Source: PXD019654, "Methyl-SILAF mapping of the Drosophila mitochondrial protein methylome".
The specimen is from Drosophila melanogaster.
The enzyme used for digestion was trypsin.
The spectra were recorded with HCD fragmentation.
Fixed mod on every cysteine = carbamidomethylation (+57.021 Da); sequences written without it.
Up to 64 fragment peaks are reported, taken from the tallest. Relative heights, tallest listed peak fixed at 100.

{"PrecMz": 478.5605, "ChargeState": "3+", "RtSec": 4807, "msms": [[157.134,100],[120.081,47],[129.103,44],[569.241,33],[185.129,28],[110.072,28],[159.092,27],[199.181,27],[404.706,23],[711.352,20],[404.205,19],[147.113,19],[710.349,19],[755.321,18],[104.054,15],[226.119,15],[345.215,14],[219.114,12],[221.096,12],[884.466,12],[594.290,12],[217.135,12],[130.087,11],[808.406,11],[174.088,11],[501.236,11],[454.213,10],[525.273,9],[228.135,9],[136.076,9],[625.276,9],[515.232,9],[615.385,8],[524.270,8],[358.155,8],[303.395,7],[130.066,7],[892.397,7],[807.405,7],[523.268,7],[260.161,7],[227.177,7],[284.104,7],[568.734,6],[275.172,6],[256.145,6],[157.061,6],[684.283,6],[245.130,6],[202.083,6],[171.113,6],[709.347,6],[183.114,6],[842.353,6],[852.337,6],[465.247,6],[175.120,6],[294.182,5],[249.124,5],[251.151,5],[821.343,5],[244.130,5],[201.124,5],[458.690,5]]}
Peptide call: ALLNNSHYYHMA (85%)
Calculated mass: 1432.6558 Da
Mass error: +2.7 ppm
Explained intensity: 27%
Neutral mass: 1432.660 Da
Stretches of unproven order: A1-L2, N4-S6, M11-A12
Identified fragments: 104.05 is Imm-M, 110.07 is Imm-H, 136.08 is Imm-Y, 157.13 is a2, 185.13 is b2, 221.10 is y2, 358.16 is y3, 568.73 is y9++, 625.28 is y10++, 684.28 is y5, 821.34 is y6